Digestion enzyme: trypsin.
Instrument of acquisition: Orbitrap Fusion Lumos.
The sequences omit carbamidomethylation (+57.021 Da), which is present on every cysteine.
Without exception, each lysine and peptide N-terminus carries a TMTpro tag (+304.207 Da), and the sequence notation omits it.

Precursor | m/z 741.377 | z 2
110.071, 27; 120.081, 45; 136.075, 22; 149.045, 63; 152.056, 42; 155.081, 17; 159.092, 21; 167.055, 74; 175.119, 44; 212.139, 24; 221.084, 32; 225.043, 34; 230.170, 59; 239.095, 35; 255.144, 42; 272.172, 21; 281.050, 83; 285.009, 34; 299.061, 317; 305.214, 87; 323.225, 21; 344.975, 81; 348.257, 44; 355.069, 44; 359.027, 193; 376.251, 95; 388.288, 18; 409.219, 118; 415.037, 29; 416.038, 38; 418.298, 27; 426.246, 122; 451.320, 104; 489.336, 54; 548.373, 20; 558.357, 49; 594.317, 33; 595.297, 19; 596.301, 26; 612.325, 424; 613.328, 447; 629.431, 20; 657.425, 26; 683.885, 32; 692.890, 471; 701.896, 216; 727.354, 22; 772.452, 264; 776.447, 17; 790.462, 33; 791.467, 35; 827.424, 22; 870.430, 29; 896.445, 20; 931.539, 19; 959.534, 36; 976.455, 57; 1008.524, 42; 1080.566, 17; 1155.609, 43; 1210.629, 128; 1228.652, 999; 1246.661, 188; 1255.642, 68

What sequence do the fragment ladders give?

Neutral mass 1480.739 Da (precursor m/z 741.377, 2+).

Beginning at water plus a proton (19.018), read the y ions from the C-terminus:
y1 175.119: +156.101 = R
y2 272.172: +97.053 = P
y4 426.246: +154.074 = possibly G + P
y5 612.325: +186.079 = W
y6 727.354: +115.029 = D
Last y ion to MH+: 754.39 = an unread stretch

We read the b series from the N-terminus, starting from a proton (1.007):
b1 376.251: +375.244 = A with the terminal +304.21
b2 489.336: +113.085 = L/I
b 870.430: +381.094 = an unread stretch

b 489.336 plus y 727.354 differs from the neutral mass plus two protons by 266.06 = an unread stretch

What the steps support is AL[gap 266.06]DW[gap 154.074]PR; they leave the rest open. I and L are not distinguished.

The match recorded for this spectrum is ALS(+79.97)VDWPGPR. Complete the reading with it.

- S(+79.97)V: calculated 266.067, observed 266.06
- PG: calculated 154.074, observed 154.074
Calculated mass 1480.740 Da; observed 1480.739 Da.

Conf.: very strong
Peak annotations: 612.325 is y5; 772.452 is b5-H3PO4; 426.246 is y4; 409.219 is y4-NH3; 376.251 is b1; 305.214 is whole tag; 489.336 is b2; 558.357 is b3-H3PO4; 348.257 is a1; 175.119 is y1; 1008.524 is y9-H3PO4; 255.144 is y2-NH3; 870.430 is b5; 657.425 is b4-H3PO4; 727.354 is y6; 159.092 is immonium W; 272.172 is y2; 595.297 is y5-NH3